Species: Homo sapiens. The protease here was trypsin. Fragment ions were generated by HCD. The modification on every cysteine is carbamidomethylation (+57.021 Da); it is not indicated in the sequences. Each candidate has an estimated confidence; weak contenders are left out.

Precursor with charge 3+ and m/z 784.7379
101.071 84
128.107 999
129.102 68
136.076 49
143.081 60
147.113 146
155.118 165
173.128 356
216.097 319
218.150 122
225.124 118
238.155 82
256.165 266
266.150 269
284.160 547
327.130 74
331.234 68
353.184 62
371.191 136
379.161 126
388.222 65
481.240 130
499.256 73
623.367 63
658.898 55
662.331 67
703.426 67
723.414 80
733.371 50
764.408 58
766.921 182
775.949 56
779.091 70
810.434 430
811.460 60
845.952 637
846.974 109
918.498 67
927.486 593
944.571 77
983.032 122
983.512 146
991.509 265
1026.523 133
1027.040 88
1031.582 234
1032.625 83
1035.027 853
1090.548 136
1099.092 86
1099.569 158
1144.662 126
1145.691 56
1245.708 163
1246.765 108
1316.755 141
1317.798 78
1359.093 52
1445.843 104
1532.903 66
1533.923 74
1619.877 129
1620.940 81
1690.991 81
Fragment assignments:
147.113,y_1 +K
218.150,y_2 +A
331.234,y_3 +L
1031.582,y_9
1144.662,y_10 +I
1245.708,y_11 +T
623.367,y_11²⁺
1316.755,y_12 +A
766.921,y_14²⁺ +SE
1619.877,y_15 +S
810.434,y_15²⁺
845.952,y_16²⁺ +A
927.486,y_17²⁺ +Y
991.509,y_18²⁺ +Q
1035.027,y_19²⁺ +S
284.160,b_2 +[Acetyl]-LQ
371.191,b_3 +S
499.256,b_4 +Q
129.102,y_1-H2O
1026.523,y_19-NH3²⁺
1090.548,y_20-NH3²⁺
266.150,b_2-H2O
353.184,b_3-H2O
481.240,b_4-H2O
128.107,a_1
256.165,a_2
216.097,int(QS)
379.161,int(SQY)
101.071,Imm-Q
136.076,Imm-Y
Peptide call: [Acetyl]-LQSQYASSEATISQLRSELAK (99%)
Modified residues: acetylation on the N-terminus
Molecular formula: C100H166N28O37
Calculated mass: 2351.1969 Da
Error: -2.1 ppm
Matched intensity: 71%
Observed mass: 2351.192 Da
Order not shown by the fragments: L1-Q2, S8-E9, S13-E18